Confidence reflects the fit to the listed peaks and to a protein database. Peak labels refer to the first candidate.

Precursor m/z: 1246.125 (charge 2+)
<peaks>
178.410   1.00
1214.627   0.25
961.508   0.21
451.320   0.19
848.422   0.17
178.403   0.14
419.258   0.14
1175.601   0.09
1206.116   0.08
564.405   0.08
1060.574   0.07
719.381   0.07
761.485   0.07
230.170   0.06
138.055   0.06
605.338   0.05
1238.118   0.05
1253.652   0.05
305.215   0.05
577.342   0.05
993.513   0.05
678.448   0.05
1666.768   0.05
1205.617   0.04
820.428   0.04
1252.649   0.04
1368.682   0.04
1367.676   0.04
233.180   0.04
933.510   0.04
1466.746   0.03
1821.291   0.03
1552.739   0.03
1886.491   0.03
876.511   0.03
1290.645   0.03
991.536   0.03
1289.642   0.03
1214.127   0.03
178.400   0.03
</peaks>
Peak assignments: 305.215 is cleaved tag, 419.258 is b1, 451.320 is y1, 564.405 is y2, 577.342 is a2, 605.338 is b2, 678.448 is y3, 719.381 is b3, 761.485 is y4-CH4SO, 820.428 is a4, 848.422 is b4, 876.511 is y5-CH4SO, 933.510 is a5, 961.508 is b5, 991.536 is y6-CH4SO, 1060.574 is b6, 1175.601 is b7, 1214.127 is prec-CH4SO++, 1252.649 is y8-CH4SO, 1253.652 is y8-CH4SO 13C, 1289.642 is b8, 1290.645 is b8 13C, 1367.676 is y9-CH4SO, 1368.682 is y9-CH4SO 13C, 1466.746 is y10-CH4SO, 1666.768 is b11
Possible sequences:
1) (+304.21)-NWNEIVDNFDDM(+15.99)NLK(+304.21)	very strong
Modified residues: a TMTpro tag on the N-terminus, oxidation on M12 and a TMTpro tag on K15
Formula: C97[13C]14H169N23[15N]4O35S
Cleavages seen: 12 of 14
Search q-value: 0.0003
Protein match: Eukaryotic initiation factor 4A-II (EIF4A2, Q14240)
Residues: 27-41
Organism: Homo sapiens
Peptide ends: one end was not made by the enzyme
Order not fixed by the main ion series: F9-D11

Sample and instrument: Species: Homo sapiens. Experimental condition: strain: HCT116; material: cell lysate; extract: soluble fraction after 48-58 °C heat gradient; multiplexed treatments: water control, O-acetyl-ADP-ribose, ADP-ribose, nicotinamide, NAD, AMP (1 mM each). Digested with trypsin. Run on Orbitrap Fusion Lumos, fragmented with HCD.